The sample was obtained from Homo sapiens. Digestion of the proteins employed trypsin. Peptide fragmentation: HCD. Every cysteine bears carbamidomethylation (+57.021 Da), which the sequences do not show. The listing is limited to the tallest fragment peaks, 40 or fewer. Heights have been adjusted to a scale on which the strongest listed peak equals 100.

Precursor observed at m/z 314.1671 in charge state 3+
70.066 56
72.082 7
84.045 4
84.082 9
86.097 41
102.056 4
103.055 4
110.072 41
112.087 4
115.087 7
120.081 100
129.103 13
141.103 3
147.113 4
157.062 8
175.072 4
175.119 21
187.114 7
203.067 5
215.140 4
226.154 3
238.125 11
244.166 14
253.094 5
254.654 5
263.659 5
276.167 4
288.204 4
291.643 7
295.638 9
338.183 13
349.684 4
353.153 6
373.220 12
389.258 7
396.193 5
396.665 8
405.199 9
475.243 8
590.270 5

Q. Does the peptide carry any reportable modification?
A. Nope.

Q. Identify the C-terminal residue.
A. Arginine, i.e. R.

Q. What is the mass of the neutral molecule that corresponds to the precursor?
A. It is 939.479 Da, since (m/z − 1.00728) × 3 gives that value.

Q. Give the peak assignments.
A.
m/z 84.045: imm. E-H2O
m/z 86.097: imm. L/I
m/z 102.056: imm. E
m/z 110.072: imm. H
m/z 112.087: imm. R-NH3
m/z 175.119: y1
m/z 215.140: a2
m/z 254.654: y4-H2O++
m/z 263.659: y4++
m/z 288.204: y2
m/z 349.684: y6++
m/z 405.199: y7-H2O++

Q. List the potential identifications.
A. LEGDHTIR
Certainty: firm, 98%

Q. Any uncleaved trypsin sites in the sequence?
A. Count: 0.

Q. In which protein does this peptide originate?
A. TP53-binding protein 1 (TP53BP1, Q12888), residues 1077 to 1084.

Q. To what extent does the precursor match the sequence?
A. Calculated m/z 314.1664 implies an error of +2.2 ppm.

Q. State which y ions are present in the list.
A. y1, y2, y4 and y6.